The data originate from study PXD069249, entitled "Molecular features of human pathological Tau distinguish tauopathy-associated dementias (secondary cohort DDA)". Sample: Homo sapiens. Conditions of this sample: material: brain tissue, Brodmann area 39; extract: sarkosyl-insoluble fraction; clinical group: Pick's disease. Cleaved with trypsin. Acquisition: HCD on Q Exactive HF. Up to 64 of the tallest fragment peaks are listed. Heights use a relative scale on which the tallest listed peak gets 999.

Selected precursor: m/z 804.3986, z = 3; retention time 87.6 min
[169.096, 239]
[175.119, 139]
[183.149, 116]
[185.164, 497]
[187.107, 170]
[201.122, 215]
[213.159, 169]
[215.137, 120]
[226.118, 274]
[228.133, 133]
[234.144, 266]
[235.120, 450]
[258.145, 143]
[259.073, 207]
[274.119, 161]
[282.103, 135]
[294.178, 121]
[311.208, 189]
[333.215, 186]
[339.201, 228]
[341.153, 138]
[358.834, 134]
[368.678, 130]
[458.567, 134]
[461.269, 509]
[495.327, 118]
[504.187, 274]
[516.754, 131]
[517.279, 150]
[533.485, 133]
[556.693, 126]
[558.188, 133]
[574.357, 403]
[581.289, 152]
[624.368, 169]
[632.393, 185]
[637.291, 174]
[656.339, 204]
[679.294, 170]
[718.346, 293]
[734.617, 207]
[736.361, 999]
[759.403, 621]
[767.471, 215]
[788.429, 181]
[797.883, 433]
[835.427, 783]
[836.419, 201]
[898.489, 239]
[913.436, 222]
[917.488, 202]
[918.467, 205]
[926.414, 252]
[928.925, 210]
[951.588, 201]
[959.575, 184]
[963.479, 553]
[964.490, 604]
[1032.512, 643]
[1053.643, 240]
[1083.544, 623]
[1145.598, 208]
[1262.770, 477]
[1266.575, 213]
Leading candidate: HPSVESVVQC[Propionamide]EIDEDVIQVSK 0.99
Error: +2.2 ppm | Explained intensity: 40% | Backbone bonds with an ion: 12 of 20 | Taxon: Homo sapiens | Residues the ladder does not order: H1-P2, S3-S6, C10-E11, E14-V16, S20-K21
Ion assignments:
y2 234.144
y3 333.215
y4 461.269
y5 574.357
y8 917.488
y9 1032.512
y9++ 516.754
y10 1145.598
b2 235.120
b6 637.291
b7 736.361
b7++ 368.678
b8 835.427
b9 963.479
b11 1266.575
b7-H2O 718.346
b9 M+1 964.490